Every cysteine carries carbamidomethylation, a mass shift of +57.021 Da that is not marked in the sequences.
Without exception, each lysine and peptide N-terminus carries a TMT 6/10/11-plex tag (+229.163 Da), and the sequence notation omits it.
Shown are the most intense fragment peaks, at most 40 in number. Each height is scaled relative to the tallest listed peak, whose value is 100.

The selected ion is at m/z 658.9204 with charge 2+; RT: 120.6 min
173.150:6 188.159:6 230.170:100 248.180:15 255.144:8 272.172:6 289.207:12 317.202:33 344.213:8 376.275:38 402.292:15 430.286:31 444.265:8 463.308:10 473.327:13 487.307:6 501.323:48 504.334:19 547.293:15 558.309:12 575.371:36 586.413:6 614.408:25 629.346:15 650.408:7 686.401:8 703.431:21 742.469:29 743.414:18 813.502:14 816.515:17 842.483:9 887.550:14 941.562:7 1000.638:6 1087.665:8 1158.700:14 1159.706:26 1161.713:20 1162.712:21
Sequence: SLALQAQK
Confidence: 0.99
Precursor mass error: +2.5 ppm; Matched intensity: 69%; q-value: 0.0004; Neutral mass: 1315.826 Da; Residues whose order the peaks leave open: none
Matched peaks: 230.170 [whole tag], 289.207 [a1], 317.202 [b1], 376.275 [y1], 402.292 [a2], 430.286 [b2], 473.327 [a3], 487.307 [y2-NH3], 501.323 [b3], 504.334 [y2], 575.371 [y3], 586.413 [a4], 614.408 [b4], 650.408 [parent-NH3^2], 686.401 [y4-NH3], 703.431 [y4], 742.469 [b5], 813.502 [b6], 816.515 [y5], 887.550 [y6], 941.562 [b7], 1000.638 [y7]

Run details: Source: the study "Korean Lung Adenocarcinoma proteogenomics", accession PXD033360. The sample was taken from Homo sapiens. Conditions of this sample: material: lung tissue; clinical group: never-smoker lung adenocarcinoma without EGFR or ALK alteration; extract: tryptic peptides, high-pH reversed-phase fraction, global proteome; fraction: 18. Digestion was done with trypsin. Fragmentation was carried out by HCD, with Q Exactive as the instrument.